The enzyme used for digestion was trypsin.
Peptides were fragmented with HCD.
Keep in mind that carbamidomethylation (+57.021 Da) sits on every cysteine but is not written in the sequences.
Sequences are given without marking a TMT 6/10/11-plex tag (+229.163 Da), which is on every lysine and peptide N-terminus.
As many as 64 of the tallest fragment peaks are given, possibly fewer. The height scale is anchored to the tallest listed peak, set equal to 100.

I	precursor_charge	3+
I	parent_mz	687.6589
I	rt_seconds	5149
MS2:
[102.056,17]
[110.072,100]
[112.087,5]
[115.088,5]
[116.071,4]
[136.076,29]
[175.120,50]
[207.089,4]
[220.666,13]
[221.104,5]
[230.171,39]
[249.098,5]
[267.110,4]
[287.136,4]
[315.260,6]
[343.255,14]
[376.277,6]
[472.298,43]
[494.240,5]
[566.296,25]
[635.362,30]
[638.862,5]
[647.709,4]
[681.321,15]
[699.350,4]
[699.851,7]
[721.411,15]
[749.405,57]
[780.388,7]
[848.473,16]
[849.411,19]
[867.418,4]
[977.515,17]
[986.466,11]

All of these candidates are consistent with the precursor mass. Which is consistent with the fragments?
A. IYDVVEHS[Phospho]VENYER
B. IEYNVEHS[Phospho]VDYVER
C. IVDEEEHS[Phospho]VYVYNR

Chosen: B (IEYNVEHS[Phospho]VDYVER).

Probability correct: 0.99
Labelled peaks: y1+ +R 175.12 | y4+ +YVE 566.30 | y5+ +D 681.32 | y6+ +V 780.39 | b1+ +I 343.26 | b2+ +E 472.30 | b3+ +Y 635.36 | b4+ +N 749.41 | b5+ +V 848.47 | b6+ +E 977.52 | y2-NH3+ 287.14 | y7-H3PO4+ 849.41 | y8-H3PO4+ 986.47 | b10-H3PO4++ 699.35 | a1+ 315.26 | a4+ 721.41 | int. EH-H2O 249.10 | int. EH 267.11 | Imm-E 102.06 | Imm-H 110.07 | Imm-R-NH3 112.09 | Imm-Y 136.08 | tag ion 230.17 | b10-H3PO4++ M+1 699.85